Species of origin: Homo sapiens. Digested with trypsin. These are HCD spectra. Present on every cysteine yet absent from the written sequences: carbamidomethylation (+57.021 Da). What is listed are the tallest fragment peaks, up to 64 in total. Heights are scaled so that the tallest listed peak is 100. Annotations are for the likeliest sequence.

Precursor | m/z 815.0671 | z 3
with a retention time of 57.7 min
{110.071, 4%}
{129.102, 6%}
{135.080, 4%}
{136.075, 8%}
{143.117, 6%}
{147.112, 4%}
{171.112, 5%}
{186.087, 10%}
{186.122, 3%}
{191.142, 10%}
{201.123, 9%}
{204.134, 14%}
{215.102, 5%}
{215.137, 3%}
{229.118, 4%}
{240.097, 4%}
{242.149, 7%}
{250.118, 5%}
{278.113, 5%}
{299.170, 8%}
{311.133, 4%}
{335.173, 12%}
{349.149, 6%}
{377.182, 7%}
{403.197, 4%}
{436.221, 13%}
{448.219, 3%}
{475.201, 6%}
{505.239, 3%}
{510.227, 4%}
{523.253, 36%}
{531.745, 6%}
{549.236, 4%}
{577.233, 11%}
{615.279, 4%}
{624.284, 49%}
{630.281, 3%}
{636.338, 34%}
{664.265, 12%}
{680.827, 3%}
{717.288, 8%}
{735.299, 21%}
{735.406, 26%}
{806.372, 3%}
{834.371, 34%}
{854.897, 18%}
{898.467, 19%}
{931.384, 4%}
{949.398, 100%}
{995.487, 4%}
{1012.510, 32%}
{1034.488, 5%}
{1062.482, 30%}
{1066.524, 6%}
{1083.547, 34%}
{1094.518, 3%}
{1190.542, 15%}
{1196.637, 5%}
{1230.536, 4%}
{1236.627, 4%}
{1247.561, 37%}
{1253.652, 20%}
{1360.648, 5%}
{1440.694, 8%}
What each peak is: 147.11 (y1+ +K), 204.13 (y2+ +G), 335.17 (y3+ +M), 436.22 (y4+ +T), 523.25 (y5+ +S), 636.34 (y6+ +I), 735.41 (y7+ +V), 898.47 (y8+ +Y), 1012.51 (y9+ +N), 1083.55 (y10+ +A), 1196.64 (y11+ +L), 1253.65 (y12+ +G), 240.10 (b2+ +(pyro)-QQ), 311.13 (b3+ +A), 577.23 (b5+ +EH), 664.27 (b6+ +S), 735.30 (b7+ +A), 834.37 (b8+ +V), 949.40 (b9+ +D), 475.20 (b9++), 1062.48 (b10+ +I), 531.75 (b10++), 1190.54 (b11+ +Q), 1247.56 (b12+ +G), 624.28 (b12++), 1360.65 (b13+ +L), 680.83 (b13++), 854.90 (b16++ +ANY), 129.10 (y1-H2O+), 186.12 (y2-H2O+), 505.24 (y5-H2O+), 995.49 (y9-NH3+), 1066.52 (y10-NH3+), 1236.63 (y12-NH3+), 717.29 (b7-H2O+), 931.38 (b9-H2O+), 1230.54 (b12-NH3+), 615.28 (b12-H2O++), 549.24 (a5+), 806.37 (a8+), 1034.49 (a10+), 143.12 (internal AV-CO), 171.11 (internal AV), 186.09 (internal QG), 201.12 (internal IS), 215.10 (internal VD), 229.12 (internal DI), 242.15 (internal IQ), 250.12 (internal NY-CO), 278.11 (internal NY), 299.17 (internal IQG), 349.15 (internal ANY), 377.18 (internal NYV), 448.22 (internal ANYV), 110.07 (imm. H), 136.08 (imm. Y)
Proposed sequence: (pyro)-QQAEHSAVDIQGLANYVISTMGK - 99%
Elemental formula: C105H167N29O36S
Calculated mass: 2442.1849 Da
Explained intensity: 95%
Bond coverage: 20 of 22
Protein match: T-complex protein 11-like protein 2 (TCP11L2, Q8N4U5)
Precursor neutral mass: 2442.179 Da
Order not fixed by the main ion series: Q1-Q2, E4-H5